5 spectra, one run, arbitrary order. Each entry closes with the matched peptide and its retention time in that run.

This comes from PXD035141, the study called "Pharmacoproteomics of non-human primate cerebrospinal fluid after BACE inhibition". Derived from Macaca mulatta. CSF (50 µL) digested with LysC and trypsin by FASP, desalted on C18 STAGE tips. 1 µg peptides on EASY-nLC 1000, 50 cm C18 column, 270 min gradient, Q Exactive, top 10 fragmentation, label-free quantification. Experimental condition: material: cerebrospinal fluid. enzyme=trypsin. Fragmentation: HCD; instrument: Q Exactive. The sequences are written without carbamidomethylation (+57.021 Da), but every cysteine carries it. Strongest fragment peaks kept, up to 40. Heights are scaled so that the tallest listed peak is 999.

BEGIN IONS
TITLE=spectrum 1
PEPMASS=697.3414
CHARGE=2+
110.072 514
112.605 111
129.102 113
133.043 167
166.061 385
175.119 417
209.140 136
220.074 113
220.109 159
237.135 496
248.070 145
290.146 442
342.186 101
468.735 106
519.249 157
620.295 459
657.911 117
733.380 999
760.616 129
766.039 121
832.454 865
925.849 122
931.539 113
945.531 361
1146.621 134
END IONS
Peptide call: CSSNLVLTGSAER
Match confidence: confident
Fragment matches:
  733.380 y7
  832.454 y8
  620.295 y6
  175.119 y1
  945.531 y9
  133.043 a1
  519.249 y5
  248.070 b2
  1146.621 y11
  220.074 a2
Retention time: 59.8 min

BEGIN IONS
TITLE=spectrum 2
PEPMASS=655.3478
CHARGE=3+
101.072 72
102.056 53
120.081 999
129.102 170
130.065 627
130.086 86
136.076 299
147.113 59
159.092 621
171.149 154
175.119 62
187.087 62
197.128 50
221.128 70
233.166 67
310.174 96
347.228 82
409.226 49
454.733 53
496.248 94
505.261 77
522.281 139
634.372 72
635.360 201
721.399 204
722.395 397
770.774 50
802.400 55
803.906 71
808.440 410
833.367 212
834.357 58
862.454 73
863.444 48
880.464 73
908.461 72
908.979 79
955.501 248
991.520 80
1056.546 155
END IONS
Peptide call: RPPGNISWTFSSSSLSIK
Match confidence: confident
Fragment matches:
  120.081 F immonium
  159.092 W immonium
  808.440 y8
  722.395 b7
  955.501 y9
  721.399 y7
  635.360 b6
  129.102 y1-H2O
  1056.546 y10
  522.281 b5
  496.248 b9-H2O++
  130.086 y1-NH3
  347.228 y3
  991.520 b9-H2O
  505.261 b9++
  634.372 y6
  908.461 b8
  147.113 y1
  454.733 b8++
Retention time: 122.1 min

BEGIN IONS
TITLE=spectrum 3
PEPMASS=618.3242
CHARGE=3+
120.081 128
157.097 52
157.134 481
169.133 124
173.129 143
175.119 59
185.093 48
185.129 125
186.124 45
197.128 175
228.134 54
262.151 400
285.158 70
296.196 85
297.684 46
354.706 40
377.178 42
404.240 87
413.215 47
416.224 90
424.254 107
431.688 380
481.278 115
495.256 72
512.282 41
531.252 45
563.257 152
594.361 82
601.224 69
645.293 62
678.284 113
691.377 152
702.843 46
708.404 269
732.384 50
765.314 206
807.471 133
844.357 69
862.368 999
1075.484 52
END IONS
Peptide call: AIPVVQGLNVPSDWDSR
Match confidence: confident
Fragment matches:
  862.368 y7
  157.134 a2
  262.151 y2
  431.688 y7++
  765.314 y6
  197.128 internal PV
  563.257 y4
  185.129 b2
  169.133 internal PV-CO
  481.278 internal PVVQG
  678.284 y5
  424.254 internal PVVQ
  296.196 internal PVV
  594.361 internal PVVQGL
  285.158 internal VQG
  601.224 internal PSDWD
  844.357 y7-H2O
  175.119 y1
  228.134 internal VQ
  1075.484 y9
  157.097 internal PS-CO
  185.093 internal PS
  413.215 internal QGLN
  377.178 y3
Retention time: 152.3 min

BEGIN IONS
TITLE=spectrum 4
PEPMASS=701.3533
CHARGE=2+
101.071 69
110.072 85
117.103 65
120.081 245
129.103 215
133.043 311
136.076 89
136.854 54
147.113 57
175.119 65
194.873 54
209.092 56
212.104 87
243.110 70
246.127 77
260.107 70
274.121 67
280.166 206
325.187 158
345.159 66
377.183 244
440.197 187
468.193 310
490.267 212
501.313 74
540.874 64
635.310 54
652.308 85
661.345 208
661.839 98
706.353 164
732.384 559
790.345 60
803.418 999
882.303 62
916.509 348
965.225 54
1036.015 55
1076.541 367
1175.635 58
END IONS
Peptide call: EPVCIAACGGVIR
Match confidence: confident
Fragment matches:
  803.418 y8
  732.384 y7
  1076.541 y10
  916.509 y9
  133.043 C(cam) immonium
  468.193 b4-H2O
  661.345 y6
  652.308 b6-H2O
  246.127 internal CI-CO
  501.313 y5
  260.107 internal VC
  274.121 internal CI
  345.159 internal CIA
  175.119 y1
  209.092 b2-H2O
Retention time: 90.8 min

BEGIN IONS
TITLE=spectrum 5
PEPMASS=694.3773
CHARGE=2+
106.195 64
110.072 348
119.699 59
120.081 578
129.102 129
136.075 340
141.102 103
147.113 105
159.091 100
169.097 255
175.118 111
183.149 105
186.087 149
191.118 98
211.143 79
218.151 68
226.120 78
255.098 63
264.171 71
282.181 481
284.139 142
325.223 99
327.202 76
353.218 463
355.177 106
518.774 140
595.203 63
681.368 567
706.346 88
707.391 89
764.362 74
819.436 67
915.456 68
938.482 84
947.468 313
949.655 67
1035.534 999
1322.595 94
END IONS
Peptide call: APLAPWAPPQSPR
Match confidence: confident
Fragment matches:
  1035.534 y9
  681.368 y6
  282.181 b3
  353.218 b4
  169.097 b2
  284.139 internal PW
  175.118 y1
  355.177 internal APW
  183.149 internal PL-CO
  141.102 a2
  159.091 W immonium
  325.223 a4
  707.391 b7
  938.482 y8
  211.143 internal PL
  226.120 internal PQ
  264.171 b3-H2O
Retention time: 104.7 min